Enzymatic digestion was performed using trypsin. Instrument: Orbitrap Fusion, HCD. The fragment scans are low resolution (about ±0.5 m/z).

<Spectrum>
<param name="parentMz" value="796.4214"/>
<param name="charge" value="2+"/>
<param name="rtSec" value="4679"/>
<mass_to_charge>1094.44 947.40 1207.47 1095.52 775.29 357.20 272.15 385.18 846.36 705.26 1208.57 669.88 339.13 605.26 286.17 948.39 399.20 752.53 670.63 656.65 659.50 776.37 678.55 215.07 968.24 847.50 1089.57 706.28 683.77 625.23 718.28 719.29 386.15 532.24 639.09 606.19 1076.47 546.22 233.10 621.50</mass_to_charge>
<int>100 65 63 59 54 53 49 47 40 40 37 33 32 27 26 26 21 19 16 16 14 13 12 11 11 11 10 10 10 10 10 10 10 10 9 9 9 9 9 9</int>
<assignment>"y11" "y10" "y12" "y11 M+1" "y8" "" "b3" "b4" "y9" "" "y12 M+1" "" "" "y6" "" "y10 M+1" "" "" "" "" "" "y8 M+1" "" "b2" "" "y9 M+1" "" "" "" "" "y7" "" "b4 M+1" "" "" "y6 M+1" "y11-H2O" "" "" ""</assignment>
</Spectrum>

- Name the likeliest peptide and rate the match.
  VDGIIFTAGLGENSAK
Reliability: high
Other candidates: n/a

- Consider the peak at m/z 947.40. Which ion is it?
  The peak at m/z 947.40 is the ion y10, which here means the last 10 residues (TAGLGENSAK), charge 1+.

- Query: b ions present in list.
  b2, b3 and b4.